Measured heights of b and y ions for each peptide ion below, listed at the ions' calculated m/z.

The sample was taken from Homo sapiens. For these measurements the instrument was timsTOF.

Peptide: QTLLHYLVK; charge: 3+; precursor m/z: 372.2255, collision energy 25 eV
1. 246.181 = 804 <y(2)>
2. 330.197 = 623 <y(5)(2+)>
3. 386.739 = 999 <y(6)(2+)>
4. 443.281 = 731 <y(7)(2+)>
5. 522.329 = 261 <y(4)>
6. 659.388 = 543 <y(5)>
7. 756.404 = 389 <b(6)>
8. 772.472 = 510 <y(6)>
9. 869.488 = 349 <b(7)>

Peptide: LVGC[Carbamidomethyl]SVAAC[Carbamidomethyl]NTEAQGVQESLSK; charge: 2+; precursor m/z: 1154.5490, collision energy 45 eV
1. 434.261 = 634 <y(4)>
2. 517.244 = 494 <b(5)>
3. 563.304 = 817 <y(5)>
4. 616.312 = 999 <b(6)>
5. 687.349 = 827 <b(7)>
6. 691.362 = 719 <y(6)>
7. 847.452 = 623 <y(8)>
8. 975.511 = 311 <y(9)>
9. 1032.460 = 483 <b(10)>
10. 1046.548 = 419 <y(10)>
11. 1333.588 = 698 <b(13)>
12. 1390.681 = 311 <y(13)>

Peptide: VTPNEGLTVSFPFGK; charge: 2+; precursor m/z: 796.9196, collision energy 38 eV
1. 351.203 = 500 <y(3)>
2. 448.255 = 974 <y(4)>
3. 541.262 = 175 <b(5)>
4. 595.324 = 495 <y(5)>
5. 598.283 = 200 <b(6)>
6. 682.356 = 999 <y(6)>
7. 711.367 = 305 <b(7)>
8. 781.424 = 195 <y(7)>
9. 812.415 = 260 <b(8)>
10. 882.472 = 634 <y(8)>
11. 911.483 = 330 <b(9)>
12. 995.556 = 425 <y(9)>
13. 998.515 = 265 <b(10)>
14. 1052.578 = 509 <y(10)>
15. 1145.584 = 579 <b(11)>
16. 1181.620 = 310 <y(11)>
17. 1295.663 = 250 <y(12)>
18. 1392.716 = 235 <y(13)>